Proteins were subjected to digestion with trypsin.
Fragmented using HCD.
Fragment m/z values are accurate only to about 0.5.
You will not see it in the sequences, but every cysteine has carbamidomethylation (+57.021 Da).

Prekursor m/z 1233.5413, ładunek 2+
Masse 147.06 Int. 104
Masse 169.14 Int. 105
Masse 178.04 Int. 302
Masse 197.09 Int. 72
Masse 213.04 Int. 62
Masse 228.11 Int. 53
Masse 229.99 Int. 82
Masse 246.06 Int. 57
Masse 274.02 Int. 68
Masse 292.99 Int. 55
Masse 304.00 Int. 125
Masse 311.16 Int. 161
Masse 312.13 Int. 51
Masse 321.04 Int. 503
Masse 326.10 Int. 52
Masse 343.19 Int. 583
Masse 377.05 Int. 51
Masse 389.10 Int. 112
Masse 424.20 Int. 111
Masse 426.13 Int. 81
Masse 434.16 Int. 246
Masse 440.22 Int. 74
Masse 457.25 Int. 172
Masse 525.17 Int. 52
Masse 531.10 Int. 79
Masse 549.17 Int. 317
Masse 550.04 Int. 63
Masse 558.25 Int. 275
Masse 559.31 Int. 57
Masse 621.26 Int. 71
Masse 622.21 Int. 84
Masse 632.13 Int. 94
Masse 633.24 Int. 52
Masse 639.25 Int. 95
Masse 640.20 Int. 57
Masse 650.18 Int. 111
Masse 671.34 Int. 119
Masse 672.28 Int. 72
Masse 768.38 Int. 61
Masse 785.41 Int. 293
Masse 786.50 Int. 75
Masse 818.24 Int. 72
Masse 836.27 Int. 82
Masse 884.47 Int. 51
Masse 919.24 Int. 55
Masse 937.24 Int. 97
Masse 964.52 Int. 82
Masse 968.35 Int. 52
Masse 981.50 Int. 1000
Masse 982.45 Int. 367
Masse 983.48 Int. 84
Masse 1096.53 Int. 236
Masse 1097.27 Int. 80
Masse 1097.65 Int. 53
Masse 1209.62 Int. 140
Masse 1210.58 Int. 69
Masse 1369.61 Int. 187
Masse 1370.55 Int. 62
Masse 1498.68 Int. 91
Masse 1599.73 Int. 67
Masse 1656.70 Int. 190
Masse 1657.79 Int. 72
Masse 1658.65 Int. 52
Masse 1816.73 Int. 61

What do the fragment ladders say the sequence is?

Given a precursor m/z of 1233.5413 and a charge of 2+, the neutral mass equals 2465.068 Da.

The y series is read from the C-terminus and starts from water plus a proton (19.018):
y1 147.06: +128.04 = K/Q
y2 246.06: +99.00 = V
y3 343.19: +97.13 = P
y4 457.25: +114.06 = N
y5 558.25: +101.00 = T
y6 671.34: +113.09 = L/I
y7 785.41: +114.07 = N
y8 884.47: +99.06 = V
y9 981.50: +97.03 = P
y10 1096.53: +115.03 = D
y11 1209.62: +113.09 = L/I
y12 1369.61: +159.99 = C(+57.02)
y13 1498.68: +129.07 = E
y14 1599.73: +101.05 = T
y15 1656.70: +56.97 = G
y16 1816.73: +160.03 = C(+57.02)
Spacing between the final y ion and MH+: 649.35 = residues left unassigned

The b ions, taken from the N-terminus, build up from a proton (1.007):
b2 321.04: +320.03 = a gap consistent with C(+57.02) + C(+57.02)
b3 434.16: +113.12 = L/I
b4 549.17: +115.01 = D
b5 650.18: +101.01 = T
b? 968.35: +318.17 = residues left unassigned
b? 1097.27: +128.92 = E

These singly charged ions give only part of the sequence: [320.03]LDTCGTECLDPVNLTNPV(K/Q). L = Leu or Ile.

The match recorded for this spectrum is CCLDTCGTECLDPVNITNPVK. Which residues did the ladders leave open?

C[Carbamidomethyl]C[Carbamidomethyl] accounts for the 320.03 gap (calc. 320.061).
The whole peptide comes to 2465.070 Da, against 2465.068 measured.

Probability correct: 99%
Peak annotations: y1 (147.06); y2 (246.06); y3 (343.19); y4 (457.25); y5 (558.25); y6 (671.34); y7 (785.41); y8 (884.47); y9 (981.50); y10 (1096.53); y11 (1209.62); y12 (1369.61); y13 (1498.68); y14 (1599.73); y15 (1656.70); y16 (1816.73); b2 (321.04); b3 (434.16); b4 (549.17); b5 (650.18); b8 (968.35); b9 (1097.27); y2-H2O (228.11); y3-NH3 (326.10); y4-NH3 (440.22); y7-NH3 (768.38); y9-NH3 (964.52); b2-NH3 (304.00); b4-H2O (531.10); b5-H2O (632.13); a2 (292.99); a5 (622.21); b4 M+1 (550.04); y5 M+1 (559.31); b5-H2O M+1 (633.24); y7 M+1 (786.50); y9 M+1 (982.45); y11 M+1 (1210.58); y15 M+1 (1657.79)